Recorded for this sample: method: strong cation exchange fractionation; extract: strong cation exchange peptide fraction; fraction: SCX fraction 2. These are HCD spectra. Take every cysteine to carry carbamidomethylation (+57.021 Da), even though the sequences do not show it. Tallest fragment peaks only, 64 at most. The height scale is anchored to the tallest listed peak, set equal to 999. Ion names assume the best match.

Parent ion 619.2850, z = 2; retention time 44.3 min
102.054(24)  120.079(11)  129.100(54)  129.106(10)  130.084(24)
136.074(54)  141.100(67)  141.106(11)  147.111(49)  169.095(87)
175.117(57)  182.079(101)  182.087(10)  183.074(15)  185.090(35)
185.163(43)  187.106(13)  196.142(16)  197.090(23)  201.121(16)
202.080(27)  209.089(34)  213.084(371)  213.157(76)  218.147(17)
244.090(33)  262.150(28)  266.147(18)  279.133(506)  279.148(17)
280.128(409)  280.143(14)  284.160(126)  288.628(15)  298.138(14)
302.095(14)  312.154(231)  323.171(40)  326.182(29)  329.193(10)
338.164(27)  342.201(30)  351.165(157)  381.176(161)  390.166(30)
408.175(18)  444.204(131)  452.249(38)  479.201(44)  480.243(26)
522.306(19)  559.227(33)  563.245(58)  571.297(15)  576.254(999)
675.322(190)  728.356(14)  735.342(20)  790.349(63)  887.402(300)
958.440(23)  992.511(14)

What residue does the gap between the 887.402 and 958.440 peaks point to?
Subtraction gives 71.038, which matches the residue mass of alanine (A) (71.037).

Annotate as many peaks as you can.
* 141.10 = int. AP-CO
* 169.10 = int. AP
* 175.12 = y1
* 183.07 = b2
* 185.09 = int. PD-CO
* 213.08 = int. PD
* 262.15 = y2
* 266.15 = int. PAP
* 280.13 = b3
* 312.15 = int. PDV
* 323.17 = a4
* 338.16 = y6++
* 351.17 = b4
* 381.18 = int. PAPD
* 444.20 = y8++
* 479.20 = y4
* 480.24 = int. PAPDV
* 559.23 = y5-NH3
* 563.25 = b6
* 576.25 = y5
* 675.32 = y6
* 790.35 = y7
* 887.40 = y8
* 958.44 = y9

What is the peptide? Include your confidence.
{"(-17.03)-QAPAPDVPGCSR": "99%"}

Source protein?
Laminin subunit beta-2 (LAMB2, P55268), residues 33 to 44.

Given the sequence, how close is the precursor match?
theoretical_mz=619.2851; error=-0.2 ppm.

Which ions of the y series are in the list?
y1, y2, y4, y5, y6, y7, y8 and y9.